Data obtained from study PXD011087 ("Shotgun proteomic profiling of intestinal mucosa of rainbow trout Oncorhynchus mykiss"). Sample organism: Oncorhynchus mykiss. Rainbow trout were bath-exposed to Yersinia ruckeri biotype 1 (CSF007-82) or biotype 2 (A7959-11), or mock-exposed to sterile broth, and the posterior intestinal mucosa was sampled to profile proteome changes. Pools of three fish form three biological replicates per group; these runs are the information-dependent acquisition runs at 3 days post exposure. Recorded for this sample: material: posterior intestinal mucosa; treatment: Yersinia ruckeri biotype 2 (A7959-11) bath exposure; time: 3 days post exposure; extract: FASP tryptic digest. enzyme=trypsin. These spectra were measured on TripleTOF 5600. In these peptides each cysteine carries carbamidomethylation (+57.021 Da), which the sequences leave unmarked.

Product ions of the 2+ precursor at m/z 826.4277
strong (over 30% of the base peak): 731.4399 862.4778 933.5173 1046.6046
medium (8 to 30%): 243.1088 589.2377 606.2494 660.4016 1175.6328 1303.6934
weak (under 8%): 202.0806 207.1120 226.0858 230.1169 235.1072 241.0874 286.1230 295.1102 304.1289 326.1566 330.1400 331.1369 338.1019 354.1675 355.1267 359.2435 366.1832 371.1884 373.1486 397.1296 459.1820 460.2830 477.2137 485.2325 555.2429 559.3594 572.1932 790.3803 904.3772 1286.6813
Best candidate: FSNQEIAMATVTALR - 99%
Mods: none
Theoretical neutral mass: 1650.8399 Da
Precursor error: +0.5 ppm
Backbone bonds with an ion: 11 of 14
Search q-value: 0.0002
Labelled peaks:
ion	m/z
SN internal	202.0806
a2	207.1120
b2	235.1072
NQ internal	243.1088
SNQ internal	330.1400
b3-H2O	331.1369
y3	359.2435
SNQE internal	459.1820
y4	460.2830
b4	477.2137
NQEI internal	485.2325
y5	559.3594
b5	606.2494
y6	660.4016
y7	731.4399
b7	790.3803
y8	862.4778
b8-NH3	904.3772
y9	933.5173
y10	1046.6046
y11	1175.6328
y12-NH3	1286.6813
y12	1303.6934